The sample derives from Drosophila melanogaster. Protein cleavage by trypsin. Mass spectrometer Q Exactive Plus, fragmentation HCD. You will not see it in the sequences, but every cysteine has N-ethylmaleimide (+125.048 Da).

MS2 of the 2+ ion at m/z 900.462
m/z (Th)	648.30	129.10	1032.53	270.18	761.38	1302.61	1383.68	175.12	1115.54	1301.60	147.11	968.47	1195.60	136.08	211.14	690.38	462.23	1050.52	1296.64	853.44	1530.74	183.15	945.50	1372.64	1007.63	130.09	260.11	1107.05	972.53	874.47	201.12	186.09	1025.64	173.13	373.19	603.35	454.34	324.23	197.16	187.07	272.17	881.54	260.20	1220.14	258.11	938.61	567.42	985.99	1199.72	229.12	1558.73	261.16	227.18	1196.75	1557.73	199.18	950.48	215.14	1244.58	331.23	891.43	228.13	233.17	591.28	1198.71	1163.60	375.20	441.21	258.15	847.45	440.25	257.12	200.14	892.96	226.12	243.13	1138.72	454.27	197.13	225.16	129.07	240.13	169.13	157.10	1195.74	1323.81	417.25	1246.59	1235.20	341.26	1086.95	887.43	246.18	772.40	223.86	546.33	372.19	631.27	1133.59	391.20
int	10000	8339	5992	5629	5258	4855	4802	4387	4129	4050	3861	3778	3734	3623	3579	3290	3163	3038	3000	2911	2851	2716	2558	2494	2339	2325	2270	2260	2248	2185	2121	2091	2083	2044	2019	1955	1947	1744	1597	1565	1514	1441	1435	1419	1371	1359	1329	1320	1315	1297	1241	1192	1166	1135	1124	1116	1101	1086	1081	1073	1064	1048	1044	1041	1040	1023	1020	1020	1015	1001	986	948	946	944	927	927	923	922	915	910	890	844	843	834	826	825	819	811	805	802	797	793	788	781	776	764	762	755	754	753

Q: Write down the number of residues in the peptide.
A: Peptide length = 17 residues.

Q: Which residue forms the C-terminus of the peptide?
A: Lysine, written K.

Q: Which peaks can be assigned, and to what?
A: 147.11 -> y1 +K, 261.16 -> y2 +N, 375.20 -> y3 +N, 462.23 -> y4 +S, 591.28 -> y5 +E, 648.30 -> y6 +G, 761.38 -> y7 +I, 945.50 -> y9 +AL, 1032.53 -> y10 +S, 1195.60 -> y11 +Y, 1296.64 -> y12 +T, 1383.68 -> y13 +S, 1530.74 -> y14 +F, 157.10 -> b2 +GV, 270.18 -> b3 +I, 417.25 -> b4 +F, 130.09 -> y1-NH3, 631.27 -> y6-NH3, 129.10 -> a2, 136.08 -> immonium Y

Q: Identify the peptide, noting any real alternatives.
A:
1. GVIFSTYSALIGESNNK, 0.99

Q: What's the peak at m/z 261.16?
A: The peak at m/z 261.16 comes from y2, that is, the last 2 residues (NK), charge 1+.

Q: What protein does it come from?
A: Protein strawberry notch (sno, A8JUV0), residues 585 to 601.

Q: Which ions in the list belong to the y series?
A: y1, y2, y3, y4, y5, y6, y7, y9, y10, y11, y12, y13 and y14.